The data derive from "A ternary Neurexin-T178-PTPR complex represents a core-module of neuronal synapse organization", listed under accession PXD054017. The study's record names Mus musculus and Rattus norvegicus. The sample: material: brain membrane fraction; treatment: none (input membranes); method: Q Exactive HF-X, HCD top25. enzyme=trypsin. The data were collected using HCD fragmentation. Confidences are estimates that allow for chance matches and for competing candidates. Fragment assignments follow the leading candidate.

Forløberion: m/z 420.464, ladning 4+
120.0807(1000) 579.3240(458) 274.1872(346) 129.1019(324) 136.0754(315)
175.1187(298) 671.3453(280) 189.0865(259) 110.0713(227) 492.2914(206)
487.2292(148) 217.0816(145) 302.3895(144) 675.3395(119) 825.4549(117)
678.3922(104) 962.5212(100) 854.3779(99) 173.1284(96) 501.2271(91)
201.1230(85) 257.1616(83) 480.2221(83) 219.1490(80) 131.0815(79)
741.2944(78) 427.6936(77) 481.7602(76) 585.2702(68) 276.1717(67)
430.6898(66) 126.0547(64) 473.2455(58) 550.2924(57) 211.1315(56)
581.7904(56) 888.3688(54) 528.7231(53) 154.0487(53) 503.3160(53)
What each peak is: y1 +R at 175.1187; y2 +V at 274.1872; y3++ +F at 211.1315; y4 +A at 492.2914; y5 +S at 579.3240; y6 +V at 678.3922; y7 +F at 825.4549; y8 +H at 962.5212; y8++ at 481.7602; y9++ +H at 550.2924; y11++ +YS at 675.3395; b2 +LS at 201.1230; b7 at 854.3779; b7++ at 427.6936; b8++ +F at 501.2271; y2-NH3 at 257.1616; y8-NH3++ at 473.2455; b10-H2O++ at 585.2702; a2 at 173.1284; int SE-CO at 189.0865; int SE at 217.0816; H immonium at 110.0713; F immonium at 120.0807; Y immonium at 136.0754
Top hit: LSEYSHHFVSAFVR
Probability correct: 99%
Other candidates: -
PTMs: none
Neutral mass: 1677.827 Da